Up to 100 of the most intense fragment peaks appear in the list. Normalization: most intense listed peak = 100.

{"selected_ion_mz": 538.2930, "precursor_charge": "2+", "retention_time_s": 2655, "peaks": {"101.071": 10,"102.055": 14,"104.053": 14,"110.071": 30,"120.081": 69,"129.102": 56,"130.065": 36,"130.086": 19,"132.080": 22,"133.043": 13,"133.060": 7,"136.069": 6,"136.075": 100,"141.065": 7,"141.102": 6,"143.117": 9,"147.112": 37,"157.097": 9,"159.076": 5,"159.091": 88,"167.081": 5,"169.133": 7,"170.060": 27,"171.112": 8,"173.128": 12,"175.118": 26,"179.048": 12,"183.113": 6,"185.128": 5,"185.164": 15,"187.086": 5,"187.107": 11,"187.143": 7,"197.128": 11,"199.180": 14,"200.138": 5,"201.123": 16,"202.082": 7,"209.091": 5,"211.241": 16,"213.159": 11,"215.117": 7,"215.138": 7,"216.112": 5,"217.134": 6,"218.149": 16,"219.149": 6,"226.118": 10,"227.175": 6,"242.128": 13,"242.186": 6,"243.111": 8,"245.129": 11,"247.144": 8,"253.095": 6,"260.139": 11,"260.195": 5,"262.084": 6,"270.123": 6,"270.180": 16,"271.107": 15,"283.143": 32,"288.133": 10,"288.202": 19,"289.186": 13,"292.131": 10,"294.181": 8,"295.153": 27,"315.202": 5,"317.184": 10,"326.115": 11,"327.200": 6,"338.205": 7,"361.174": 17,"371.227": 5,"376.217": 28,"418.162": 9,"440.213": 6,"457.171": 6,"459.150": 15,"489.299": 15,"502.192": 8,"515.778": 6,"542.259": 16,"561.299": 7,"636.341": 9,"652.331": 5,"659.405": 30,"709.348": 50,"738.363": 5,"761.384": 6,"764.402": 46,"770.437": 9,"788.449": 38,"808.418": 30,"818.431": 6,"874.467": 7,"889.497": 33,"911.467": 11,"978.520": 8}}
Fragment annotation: 102.055 [immonium E] | 129.102 [y1-H2O] | 130.086 [y1-NH3] | 147.112 [y1] | 159.091 [immonium W] | 200.138 [y2-H2O] | 201.123 [y2-NH3] | 218.149 [y2] | 260.139 [a2] | 270.123 [b2-H2O] | 288.133 [b2] | 289.186 [y3] | 371.227 [int(GLLS)] | 376.217 [y4] | 489.299 [y5] | 659.405 [y7] | 770.437 [y8-H2O] | 788.449 [y8] | 889.497 [y9] | 911.467 [b9-H2O]
Call: WTEGLLSAAK
Reliability: 99%
Mods: none | Elemental formula: C49H78N12O15 | Calculated mass: 1074.5710 Da | Share of listed intensity explained: 30% | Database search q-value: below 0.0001 | From protein: Huntingtin-interacting protein 1-related protein-like (LOC116305098, A0A6P8IUS2) | Position in protein: 333-342 | Neutral mass: 1074.571 Da | Residues the ladder does not order: G4-L5

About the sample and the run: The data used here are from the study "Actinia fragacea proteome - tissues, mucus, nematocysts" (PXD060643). Sample species: Actinia fragacea. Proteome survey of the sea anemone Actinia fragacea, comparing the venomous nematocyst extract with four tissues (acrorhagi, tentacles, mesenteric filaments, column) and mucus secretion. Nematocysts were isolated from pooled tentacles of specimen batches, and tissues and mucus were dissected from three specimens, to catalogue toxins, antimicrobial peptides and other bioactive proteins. Sample details: material: nematocysts; extract: SDT buffer protein extract, trypsin digest. The protein sample was treated with trypsin for digestion. The data come from Q Exactive HF.